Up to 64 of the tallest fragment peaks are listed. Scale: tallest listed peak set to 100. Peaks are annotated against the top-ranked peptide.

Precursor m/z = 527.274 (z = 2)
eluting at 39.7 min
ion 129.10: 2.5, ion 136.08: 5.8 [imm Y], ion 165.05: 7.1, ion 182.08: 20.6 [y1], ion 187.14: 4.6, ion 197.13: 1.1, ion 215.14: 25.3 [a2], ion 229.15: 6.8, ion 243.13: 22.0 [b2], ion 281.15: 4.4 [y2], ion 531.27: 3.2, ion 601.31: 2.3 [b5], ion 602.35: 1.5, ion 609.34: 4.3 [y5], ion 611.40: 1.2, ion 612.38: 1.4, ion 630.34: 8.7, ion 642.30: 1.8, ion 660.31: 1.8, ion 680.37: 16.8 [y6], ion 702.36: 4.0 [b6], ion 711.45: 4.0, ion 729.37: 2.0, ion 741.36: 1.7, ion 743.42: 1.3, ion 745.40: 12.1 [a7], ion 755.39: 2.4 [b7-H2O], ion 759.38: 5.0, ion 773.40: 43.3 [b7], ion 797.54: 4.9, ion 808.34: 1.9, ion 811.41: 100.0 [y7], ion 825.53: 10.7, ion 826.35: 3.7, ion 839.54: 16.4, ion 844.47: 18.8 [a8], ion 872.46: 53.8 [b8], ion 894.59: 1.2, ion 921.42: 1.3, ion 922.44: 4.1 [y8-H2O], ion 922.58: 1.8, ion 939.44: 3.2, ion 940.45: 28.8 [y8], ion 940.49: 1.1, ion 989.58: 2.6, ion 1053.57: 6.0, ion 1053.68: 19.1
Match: LEMARTAVY [confident, 99%]
Formula: C46H76N12O14S
Calculated mass: 1052.5325 Da
Bond coverage: 8 of 8
From protein: rRNA N(6)-adenosine-methyltransferase METTL5 (METTL5, Q9NRN9)
Location: 146-154
Order taken from the database: none

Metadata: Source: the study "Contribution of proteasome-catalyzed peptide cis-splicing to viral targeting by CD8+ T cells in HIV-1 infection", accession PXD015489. The biological material was derived from Homo sapiens. Take into account that no protease digestion was applied to these peptides. Measured on Orbitrap Fusion Lumos.